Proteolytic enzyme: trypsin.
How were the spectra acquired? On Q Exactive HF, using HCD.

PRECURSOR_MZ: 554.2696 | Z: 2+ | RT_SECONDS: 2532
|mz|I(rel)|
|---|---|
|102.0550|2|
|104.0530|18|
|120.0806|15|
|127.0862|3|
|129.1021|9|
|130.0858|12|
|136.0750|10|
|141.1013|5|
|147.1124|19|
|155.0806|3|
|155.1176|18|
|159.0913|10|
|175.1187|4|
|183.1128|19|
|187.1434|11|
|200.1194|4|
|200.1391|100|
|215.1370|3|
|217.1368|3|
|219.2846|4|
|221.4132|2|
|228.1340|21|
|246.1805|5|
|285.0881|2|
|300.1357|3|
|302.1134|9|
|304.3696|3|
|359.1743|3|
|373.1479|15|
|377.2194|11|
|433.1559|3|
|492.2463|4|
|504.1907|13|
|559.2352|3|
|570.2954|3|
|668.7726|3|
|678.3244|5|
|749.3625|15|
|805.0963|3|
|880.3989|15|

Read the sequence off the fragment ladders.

The precursor at m/z 554.2696 with charge 2+ has a neutral mass of 1106.525 Da.

Series: y; read from: C-terminus; start: water plus a proton (19.018):
y1 147.1124: +128.0946 = K
y2 246.1805: +99.0681 = V
y3 377.2194: +131.0389 = M
y4 492.2463: +115.0269 = D
y5 678.3244: +186.0781 = W
y6 749.3625: +71.0381 = A
y7 880.3989: +131.0364 = M
Gap between the last y ion and the whole peptide (MH+): 227.13 = perhaps A + R, or L/I + N, or Q + V (order unknown)

b series | from N-terminus | start H+ (1.007):
b2 228.1340: +227.1267 = perhaps A + R, or L/I + N, or Q + V (order unknown)
b3 359.1743: +131.0403 = M

These singly charged ions give only part of the sequence: [227.1267]MAWDMVK.

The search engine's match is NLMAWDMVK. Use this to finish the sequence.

- NL: calculated 227.127, observed 227.1267
Total: 1106.525 Da calculated, 1106.525 Da from the precursor.

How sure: 99%
Interpreted peaks: {"104.05": "M immonium", "129.10": "y1-H2O", "130.09": "y1-NH3", "147.11": "y1", "159.09": "W immonium", "200.14": "a2", "228.13": "b2", "246.18": "y2", "302.11": "int WD", "359.17": "b3", "373.15": "int AWD", "377.22": "y3", "433.16": "int WDM", "492.25": "y4", "504.19": "int MAWD", "678.32": "y5", "749.36": "y6", "880.40": "y7"}